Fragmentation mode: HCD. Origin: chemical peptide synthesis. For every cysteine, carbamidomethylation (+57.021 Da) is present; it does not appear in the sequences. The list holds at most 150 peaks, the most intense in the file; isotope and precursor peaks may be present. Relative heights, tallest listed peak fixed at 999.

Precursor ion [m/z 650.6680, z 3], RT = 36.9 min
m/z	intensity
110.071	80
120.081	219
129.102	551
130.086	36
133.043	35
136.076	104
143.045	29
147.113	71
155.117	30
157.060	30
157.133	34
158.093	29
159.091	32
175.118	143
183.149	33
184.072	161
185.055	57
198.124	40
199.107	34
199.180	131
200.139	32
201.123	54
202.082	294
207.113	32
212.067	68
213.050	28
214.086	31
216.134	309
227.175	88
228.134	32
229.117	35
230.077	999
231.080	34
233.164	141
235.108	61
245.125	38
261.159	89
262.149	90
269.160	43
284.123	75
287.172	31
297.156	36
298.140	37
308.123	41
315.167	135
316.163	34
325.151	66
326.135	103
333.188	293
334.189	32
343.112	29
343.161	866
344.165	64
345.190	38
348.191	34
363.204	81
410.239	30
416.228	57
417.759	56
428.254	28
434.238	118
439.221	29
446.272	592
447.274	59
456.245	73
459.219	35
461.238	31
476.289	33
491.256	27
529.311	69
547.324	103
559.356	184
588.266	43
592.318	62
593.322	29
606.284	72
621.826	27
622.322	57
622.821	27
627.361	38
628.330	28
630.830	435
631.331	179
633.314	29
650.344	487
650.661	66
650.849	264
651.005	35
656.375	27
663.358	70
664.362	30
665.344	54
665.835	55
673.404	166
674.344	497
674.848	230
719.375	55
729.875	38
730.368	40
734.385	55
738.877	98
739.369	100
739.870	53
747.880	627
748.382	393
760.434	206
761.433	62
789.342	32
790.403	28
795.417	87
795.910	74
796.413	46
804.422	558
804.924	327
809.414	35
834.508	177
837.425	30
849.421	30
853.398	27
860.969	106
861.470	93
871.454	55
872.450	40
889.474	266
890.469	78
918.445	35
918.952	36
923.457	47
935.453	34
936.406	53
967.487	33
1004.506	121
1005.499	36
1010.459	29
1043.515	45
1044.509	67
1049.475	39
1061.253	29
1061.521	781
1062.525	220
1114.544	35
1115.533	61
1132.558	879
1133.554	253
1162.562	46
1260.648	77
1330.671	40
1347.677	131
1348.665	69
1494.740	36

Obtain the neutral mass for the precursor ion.
1948.982 Da [(m/z − 1.00728) × 3].

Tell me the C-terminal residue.
Arginine, symbol R.

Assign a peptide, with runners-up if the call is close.
* NDIIFSKAGDESNIIASR: 99%

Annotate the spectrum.
175.118 (y1), 262.149 (y2), 333.188 (y3), 446.272 (y4), 559.356 (y5), 673.404 (y6), 760.434 (y7), 1004.506 (y9), 1132.558 (y11), 1260.648 (y12), 630.830 (y12^2+), 1347.677 (y13), 674.344 (y13^2+), 1494.740 (y14), 747.880 (y14^2+), 804.422 (y15^2+), 860.969 (y16^2+), 230.077 (b2), 343.161 (b3), 456.245 (b4), 889.474 (b8), 1061.521 (b10), 809.414 (b15^2+), 158.093 (y1-NH3), 245.125 (y2-NH3), 316.163 (y3-NH3), 428.254 (y4-H2O), 656.375 (y6-NH3), 1114.544 (y11-H2O), 1115.533 (y11-NH3), 621.826 (y12-H2O^2+), 622.322 (y12-NH3^2+), 1330.671 (y13-NH3), 665.344 (y13-H2O^2+), 665.835 (y13-NH3^2+), 738.877 (y14-H2O^2+), 739.369 (y14-NH3^2+), 795.417 (y15-H2O^2+), 212.067 (b2-H2O), 213.050 (b2-NH3), 325.151 (b3-H2O), 326.135 (b3-NH3), 439.221 (b4-NH3), 871.454 (b8-H2O), 1043.515 (b10-H2O), 1044.509 (b10-NH3), 202.082 (a2), 315.167 (a3), 198.124 (internal-SK-H2O), 199.180 (internal-II-CO), 200.139 (internal-KA), 201.123 (internal-DI-CO), 207.113 (internal-FS-CO), 216.134 (internal-SK), 227.175 (internal-II), 228.134 (internal-NI), 229.117 (internal-DI), 233.164 (internal-IF-CO), 235.108 (internal-FS), 261.159 (internal-IF), 269.160 (internal-SKA-H2O), 287.172 (internal-SKA), 345.190 (internal-FSK-H2O), 348.191 (internal-IFS), 363.204 (internal-FSK), 434.238 (internal-FSKA), 476.289 (internal-IFSK), 120.081 (imm. F), 231.080 (b2 isotope), 334.189 (y3 isotope), 344.165 (b3 isotope), 447.274 (y4 isotope), 622.821 (y12-NH3^2+ isotope), 631.331 (y12^2+ isotope), 674.848 (y13^2+ isotope), 739.870 (y14-NH3^2+ isotope), 748.382 (y14^2+ isotope), 761.433 (y7 isotope), 804.924 (y15^2+ isotope), 861.470 (y16^2+ isotope), 872.450 (b8-H2O isotope), 1062.525 (b10 isotope), 1133.554 (y11 isotope)

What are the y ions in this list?
y1, y2, y3, y4, y5, y6, y7, y9, y11, y12, y13, y14, y15 and y16.

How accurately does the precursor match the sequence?
Calc. m/z 650.6691, error -1.7 ppm.

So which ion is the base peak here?
m/z 230.077, ion b2, the first 2 residues (ND), charge 1+.